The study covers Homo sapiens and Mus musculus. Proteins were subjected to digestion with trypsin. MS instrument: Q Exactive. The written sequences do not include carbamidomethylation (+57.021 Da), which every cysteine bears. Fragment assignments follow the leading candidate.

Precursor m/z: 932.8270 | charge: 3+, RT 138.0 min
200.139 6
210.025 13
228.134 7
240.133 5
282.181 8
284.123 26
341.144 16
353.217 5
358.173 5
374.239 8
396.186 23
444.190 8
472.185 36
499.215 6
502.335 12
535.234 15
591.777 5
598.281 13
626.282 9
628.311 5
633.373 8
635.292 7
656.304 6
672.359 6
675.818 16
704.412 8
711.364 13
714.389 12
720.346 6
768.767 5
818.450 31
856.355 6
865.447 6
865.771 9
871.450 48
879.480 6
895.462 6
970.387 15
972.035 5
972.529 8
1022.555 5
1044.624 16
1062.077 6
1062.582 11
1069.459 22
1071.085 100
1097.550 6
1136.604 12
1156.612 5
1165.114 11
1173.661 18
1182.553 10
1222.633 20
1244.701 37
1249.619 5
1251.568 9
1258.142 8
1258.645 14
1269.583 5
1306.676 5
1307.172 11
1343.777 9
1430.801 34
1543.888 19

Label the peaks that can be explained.
y20^2+: 1071.085
y25^3+: 871.450
y11: 1244.701
PAN(deam)GM internal: 472.185
y13: 1430.801
y7: 818.450
PAN(deam) internal: 284.123
y23^2+: 1222.633
y14: 1543.888
y10: 1173.661
PAN(deam)G internal: 341.144
y9: 1044.624
y24^2+ 13C: 1258.645
PTGENV internal: 598.281
y21^2+: 1136.604
y4: 502.335
y22^2+: 1165.114
y20-NH3^2+: 1062.582
y25^2+ 13C: 1307.172
y12: 1343.777
y24^2+: 1258.142
b3: 282.181
y18^2+ 13C: 972.529
y3: 374.239
y6: 704.412
y5: 633.373
IN internal: 228.134
IN-CO internal: 200.139
y20-H2O^2+: 1062.077
b7: 656.304
PTGEN internal: 499.215
y19^2+: 1022.555
y22-NH3^2+: 1156.612
y25^2+: 1306.676
y18^2+: 972.035
y24-NH3^2+: 1249.619
a7: 628.311
b4: 353.217
APA internal: 240.133

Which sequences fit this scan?
LAPAN(deam)GMPTGENVISVAELINAMKQVK (prob. 99%)